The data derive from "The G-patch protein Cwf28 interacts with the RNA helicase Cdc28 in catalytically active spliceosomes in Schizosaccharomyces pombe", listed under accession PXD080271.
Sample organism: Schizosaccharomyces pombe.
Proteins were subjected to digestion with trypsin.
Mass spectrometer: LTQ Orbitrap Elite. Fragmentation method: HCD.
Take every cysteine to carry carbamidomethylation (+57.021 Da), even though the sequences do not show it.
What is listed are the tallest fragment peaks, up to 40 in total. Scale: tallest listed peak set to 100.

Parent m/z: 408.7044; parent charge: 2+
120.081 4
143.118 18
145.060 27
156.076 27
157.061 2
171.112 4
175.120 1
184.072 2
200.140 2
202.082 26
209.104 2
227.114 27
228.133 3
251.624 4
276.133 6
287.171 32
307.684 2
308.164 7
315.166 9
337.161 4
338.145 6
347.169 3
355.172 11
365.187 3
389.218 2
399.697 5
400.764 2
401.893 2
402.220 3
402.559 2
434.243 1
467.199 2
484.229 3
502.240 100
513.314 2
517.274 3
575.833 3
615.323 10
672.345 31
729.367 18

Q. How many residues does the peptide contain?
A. 8 amino acid residues.

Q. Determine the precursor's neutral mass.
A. 815.394 Da = 2 × (m/z − 1.00728).

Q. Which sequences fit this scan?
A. SGGIFQAH
Probability correct: 99%

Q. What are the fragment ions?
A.
  156.076 y1 +H
  227.114 y2 +A
  355.172 y3 +Q
  502.240 y4 +F
  251.624 y4^2
  615.323 y5 +I
  308.164 y5^2
  672.345 y6 +G
  729.367 y7 +G
  365.187 y7^2
  145.060 b2 +SG
  202.082 b3 +G
  315.166 b4 +I
  209.104 y2-H2O
  337.161 y3-H2O
  338.145 y3-NH3
  484.229 y4-H2O
  184.072 b3-H2O
  287.171 a4
  399.697 p-H2O^2
  143.118 int. GI-CO
  171.112 int. GI
  228.133 int. GGI
  276.133 int. FQ
  347.169 int. FQA
  389.218 int. IFQ
  120.081 imm F

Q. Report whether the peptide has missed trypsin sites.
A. Zero.